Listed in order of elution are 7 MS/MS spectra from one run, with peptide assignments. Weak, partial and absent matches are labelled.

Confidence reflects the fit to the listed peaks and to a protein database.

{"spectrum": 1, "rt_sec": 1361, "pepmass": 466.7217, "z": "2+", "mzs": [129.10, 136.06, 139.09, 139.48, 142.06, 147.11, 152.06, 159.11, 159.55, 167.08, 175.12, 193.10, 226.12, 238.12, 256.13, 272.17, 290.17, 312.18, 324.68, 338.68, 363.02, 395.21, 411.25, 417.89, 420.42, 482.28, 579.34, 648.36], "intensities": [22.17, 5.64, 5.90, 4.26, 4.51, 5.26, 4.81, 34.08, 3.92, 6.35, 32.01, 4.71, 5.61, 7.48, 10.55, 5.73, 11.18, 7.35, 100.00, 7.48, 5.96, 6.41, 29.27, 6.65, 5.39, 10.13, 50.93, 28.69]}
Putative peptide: SVS(ph)PAVHR
Confidence in the match: very strong
Next best: none found
Mods: phosphorylation on S3 | Protein: DNA-binding protein RFX7 (RFX7, Q2KHR2)
Ions assigned: 175.12 [y1]; 312.18 [y2]; 411.25 [y3]; 482.28 [y4]; 579.34 [y5]; 290.17 [y5 2+]; 648.36 [y6-H3PO4]; 324.68 [y6-H3PO4 2+]; 256.13 [b3-H3PO4]; 159.11 [a2]

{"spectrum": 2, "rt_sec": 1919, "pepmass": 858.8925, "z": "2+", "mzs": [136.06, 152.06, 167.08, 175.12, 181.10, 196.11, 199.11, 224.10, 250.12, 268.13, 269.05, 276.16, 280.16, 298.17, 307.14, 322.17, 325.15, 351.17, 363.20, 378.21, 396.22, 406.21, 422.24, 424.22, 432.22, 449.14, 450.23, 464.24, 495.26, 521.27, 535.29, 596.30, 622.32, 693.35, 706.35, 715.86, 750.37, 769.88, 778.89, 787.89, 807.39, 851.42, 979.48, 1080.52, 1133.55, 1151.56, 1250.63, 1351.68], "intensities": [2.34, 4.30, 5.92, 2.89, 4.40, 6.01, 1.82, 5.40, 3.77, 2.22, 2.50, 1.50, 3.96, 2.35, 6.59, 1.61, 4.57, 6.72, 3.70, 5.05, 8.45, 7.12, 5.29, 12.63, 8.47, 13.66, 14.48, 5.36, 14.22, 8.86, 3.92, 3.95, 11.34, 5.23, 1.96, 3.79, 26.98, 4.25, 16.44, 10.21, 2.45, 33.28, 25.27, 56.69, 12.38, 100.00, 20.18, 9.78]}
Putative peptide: TS(ph)PTVATQTGASATSTR
Confidence in the match: strong
Next best: T(ph)SPTVATQTGASATSTR (very weak)
Mods: phosphorylation on S2 | Protein: Protein FAM117B (FAM117B, Q6P1L5)
Ions assigned, assuming the first: 175.12 [y1]; 276.16 [y2]; 363.20 [y3]; 464.24 [y4]; 535.29 [y5]; 622.32 [y6]; 693.35 [y7]; 750.37 [y8]; 851.42 [y9]; 979.48 [y10]; 1080.52 [y11]; 1151.56 [y12]; 1250.63 [y13]; 1351.68 [y14]; 269.05 [b2]; 1133.55 [y12-H2O]; 715.86 [y15-H2O 2+]; 268.13 [b3-H3PO4]; 449.14 [b4-H2O]; 181.10 [internal PT-H2O]; 199.11 [internal PT]; 280.16 [internal PTV-H2O]; 298.17 [internal PTV]

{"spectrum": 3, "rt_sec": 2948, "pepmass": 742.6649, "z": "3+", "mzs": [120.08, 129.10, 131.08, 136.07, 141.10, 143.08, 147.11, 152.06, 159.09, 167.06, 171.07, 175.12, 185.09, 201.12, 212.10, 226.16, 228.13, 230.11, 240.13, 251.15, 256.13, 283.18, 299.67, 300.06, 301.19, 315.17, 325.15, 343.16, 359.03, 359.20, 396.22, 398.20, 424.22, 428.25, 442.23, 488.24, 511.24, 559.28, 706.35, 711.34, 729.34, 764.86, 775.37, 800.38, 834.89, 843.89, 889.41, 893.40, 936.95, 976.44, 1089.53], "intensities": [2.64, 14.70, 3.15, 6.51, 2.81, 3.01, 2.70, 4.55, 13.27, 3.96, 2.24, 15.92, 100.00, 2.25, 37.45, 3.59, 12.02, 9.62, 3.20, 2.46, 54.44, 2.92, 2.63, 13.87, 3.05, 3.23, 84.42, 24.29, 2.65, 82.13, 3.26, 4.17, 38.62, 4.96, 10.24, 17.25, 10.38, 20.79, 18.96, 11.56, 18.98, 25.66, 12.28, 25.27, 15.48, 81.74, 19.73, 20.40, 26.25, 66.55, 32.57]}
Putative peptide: (ac)-AAASVSAASGSHLSNS(ph)FAEPSR
Confidence in the match: very strong
Next best: none found
Mods: acetylation on the N-terminus and phosphorylation on S16 | Protein: Centrosomal protein of 57 kDa (CEP57, Q86XR8)
Ions assigned: 175.12 [y1]; 359.20 [y3]; 488.24 [y4]; 559.28 [y5]; 706.35 [y6]; 185.09 [b2]; 256.13 [b3]; 343.16 [b4]; 442.23 [b5]; 775.37 [y7-H3PO4]; 889.41 [y8-H3PO4]; 976.44 [y9-H3PO4]; 1089.53 [y10-H3PO4]; 729.34 [y14-H3PO4 2+]; 764.86 [y15-H3PO4 2+]; 800.38 [y16-H3PO4 2+]; 843.89 [y17-H3PO4 2+]; 936.95 [y19-H3PO4 2+]; 325.15 [b4-H2O]; 424.22 [b5-H2O]; 228.13 [a3]; 315.17 [a4]; 143.08 [internal AA]; 201.12 [internal LS]; 212.10 [internal AAS-H2O]; 230.11 [internal AAS]; 251.15 [internal HL]; 120.08 [imm(F)]

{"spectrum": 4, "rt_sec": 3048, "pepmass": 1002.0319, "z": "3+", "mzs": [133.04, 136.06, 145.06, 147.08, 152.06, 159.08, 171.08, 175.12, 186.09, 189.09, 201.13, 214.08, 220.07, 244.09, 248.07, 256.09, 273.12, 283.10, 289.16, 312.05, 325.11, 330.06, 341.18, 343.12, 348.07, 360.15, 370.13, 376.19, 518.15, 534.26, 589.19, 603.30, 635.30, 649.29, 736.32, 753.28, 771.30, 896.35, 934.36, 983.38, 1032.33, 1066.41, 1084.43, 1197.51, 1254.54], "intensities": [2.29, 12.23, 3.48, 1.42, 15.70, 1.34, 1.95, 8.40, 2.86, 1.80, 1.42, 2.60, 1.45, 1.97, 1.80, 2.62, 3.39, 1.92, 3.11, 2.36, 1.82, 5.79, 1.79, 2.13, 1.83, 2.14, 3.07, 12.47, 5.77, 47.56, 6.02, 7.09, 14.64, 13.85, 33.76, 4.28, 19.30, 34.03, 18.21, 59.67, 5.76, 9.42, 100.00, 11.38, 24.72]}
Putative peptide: ASDS(ph)MDSLYSGQSS(ph)SSGITSC(cam)SDGTSNR
Confidence in the match: very weak
Next best: ASDS(ph)MDSLYSGQS(ph)SSSGITSC(cam)SDGTSNR (very weak); ASDS(ph)MDS(ph)LYSGQSSSSGITSC(cam)SDGTSNR (very weak); ASDS(ph)MDSLYSGQSSS(ph)SGITSC(cam)SDGTSNR (very weak)
Ions assigned, assuming the first: 175.12 [y1]; 289.16 [y2]; 376.19 [y3]; 534.26 [y5]; 649.29 [y6]; 736.32 [y7]; 896.35 [y8]; 983.38 [y9]; 1084.43 [y10]; 1197.51 [y11]; 1254.54 [y12]; 934.36 [y18 2+]; 159.08 [b2]; 360.15 [y7-NH3 2+]; 1066.41 [y10-H2O]; 256.09 [b3-H2O]; 343.12 [b4-H3PO4]; 589.19 [b6-H3PO4]; 1032.33 [b9-H2O]; 145.06 [internal SG]; 171.08 [internal TS-H2O]; 186.09 [internal GQ]; 189.09 [internal TS]; 220.07 [internal SC(cam)-CO]; 248.07 [internal SC(cam)]; 273.12 [internal SGQ]; 133.04 [imm(C(cam))]

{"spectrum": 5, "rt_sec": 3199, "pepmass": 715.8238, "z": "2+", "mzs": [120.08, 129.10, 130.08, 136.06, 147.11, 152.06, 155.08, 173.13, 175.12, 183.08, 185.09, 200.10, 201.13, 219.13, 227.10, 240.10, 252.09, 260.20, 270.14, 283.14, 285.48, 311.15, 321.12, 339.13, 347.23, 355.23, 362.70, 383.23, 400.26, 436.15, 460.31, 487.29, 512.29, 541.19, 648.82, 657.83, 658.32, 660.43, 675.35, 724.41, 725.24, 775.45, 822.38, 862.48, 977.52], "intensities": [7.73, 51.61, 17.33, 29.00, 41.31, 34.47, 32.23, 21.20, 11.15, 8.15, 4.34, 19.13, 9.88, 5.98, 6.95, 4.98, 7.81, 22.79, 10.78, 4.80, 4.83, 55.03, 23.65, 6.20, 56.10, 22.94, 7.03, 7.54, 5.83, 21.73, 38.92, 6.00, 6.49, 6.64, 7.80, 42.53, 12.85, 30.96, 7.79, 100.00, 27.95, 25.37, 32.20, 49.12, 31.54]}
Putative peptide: QAS(ph)SDSDSILSLK
Confidence in the match: weak
Next best: QASS(ph)DSDSILSLK (weak)
Protein: Adenomatous polyposis coli protein (APC, P25054)
Ions assigned, assuming the first: 147.11 [y1]; 260.20 [y2]; 347.23 [y3]; 460.31 [y4]; 660.43 [y6]; 775.45 [y7]; 862.48 [y8]; 977.52 [y9]; 200.10 [b2]; 129.10 [y1-H2O]; 130.08 [y1-NH3]; 183.08 [b2-NH3]

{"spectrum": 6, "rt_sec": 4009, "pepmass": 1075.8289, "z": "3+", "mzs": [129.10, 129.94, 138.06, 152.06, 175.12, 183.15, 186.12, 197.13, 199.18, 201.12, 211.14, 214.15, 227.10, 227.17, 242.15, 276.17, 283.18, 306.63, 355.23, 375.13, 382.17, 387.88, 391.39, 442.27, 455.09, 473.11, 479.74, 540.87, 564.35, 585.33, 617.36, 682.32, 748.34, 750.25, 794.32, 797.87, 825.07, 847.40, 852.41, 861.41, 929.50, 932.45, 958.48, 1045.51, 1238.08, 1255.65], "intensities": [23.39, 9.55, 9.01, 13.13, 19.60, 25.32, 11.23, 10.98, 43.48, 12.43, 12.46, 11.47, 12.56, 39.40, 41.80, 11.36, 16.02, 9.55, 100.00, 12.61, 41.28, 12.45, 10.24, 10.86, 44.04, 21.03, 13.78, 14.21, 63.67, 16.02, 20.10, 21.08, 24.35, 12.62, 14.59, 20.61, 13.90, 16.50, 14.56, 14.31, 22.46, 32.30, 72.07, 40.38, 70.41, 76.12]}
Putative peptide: LLQIS(ph)PSSGTTVTS(ph)VVGFSC(cam)DGMRPEAIR
Confidence in the match: very weak
Next best: LLQIS(ph)PSSGTTVT(ph)SVVGFSC(cam)DGMRPEAIR (very weak); LLQISPS(ph)SGTTVTS(ph)VVGFSC(cam)DGMRPEAIR (very weak)
Ions assigned, assuming the first: 175.12 [y1]; 585.33 [y5]; 929.50 [y8]; 748.34 [y13 2+]; 797.87 [y14 2+]; 847.40 [y15 2+]; 227.17 [b2]; 355.23 [b3]; 932.45 [y17-H3PO4 2+]; 199.18 [a2]

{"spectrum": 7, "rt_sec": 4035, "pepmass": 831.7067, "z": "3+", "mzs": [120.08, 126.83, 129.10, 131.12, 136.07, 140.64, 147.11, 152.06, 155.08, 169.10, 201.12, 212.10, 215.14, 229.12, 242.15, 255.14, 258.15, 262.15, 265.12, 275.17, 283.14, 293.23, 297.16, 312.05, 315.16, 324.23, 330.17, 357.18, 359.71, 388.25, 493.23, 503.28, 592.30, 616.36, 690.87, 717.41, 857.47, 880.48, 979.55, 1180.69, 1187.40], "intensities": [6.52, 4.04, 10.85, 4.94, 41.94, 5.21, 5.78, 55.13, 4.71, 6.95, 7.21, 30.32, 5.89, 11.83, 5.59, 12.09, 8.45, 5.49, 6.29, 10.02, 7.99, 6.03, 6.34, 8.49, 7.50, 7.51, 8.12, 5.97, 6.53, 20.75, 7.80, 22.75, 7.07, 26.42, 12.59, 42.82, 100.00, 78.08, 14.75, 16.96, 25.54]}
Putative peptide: NSITDS(ph)QMDDVEVVYTIDIQK
Confidence in the match: moderate
Next best: NSIT(ph)DSQMDDVEVVYTIDIQK (very weak); NS(ph)ITDSQMDDVEVVYTIDIQK (very weak)
Protein: BRCA1-A complex subunit Abraxas 1 (ABRAXAS1, Q6UWZ7)
Ions assigned, assuming the first: 147.11 [y1]; 275.17 [y2]; 388.25 [y3]; 503.28 [y4]; 616.36 [y5]; 717.41 [y6]; 880.48 [y7]; 979.55 [y8]; 315.16 [b3]; 1187.40 [b10]; 129.10 [y1-H2O]; 258.15 [y2-NH3]; 297.16 [b3-H2O]; 330.17 [internal ITD]; 357.18 [internal DIQ]; 493.23 [internal YTID]

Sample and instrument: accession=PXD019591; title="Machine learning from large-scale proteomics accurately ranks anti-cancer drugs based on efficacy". Organism: Homo sapiens. Proteomic and phosphoproteomic profiling of a panel of AML, esophageal and hepatocellular carcinoma cell lines, each grown in three independent cultures, to train a machine learning model that ranks anti-cancer drugs by efficacy. Runs are basal profiles without drug treatment. Conditions of this sample: material: cancer cell line. Digested with trypsin. Spectrometer: Q Exactive Plus.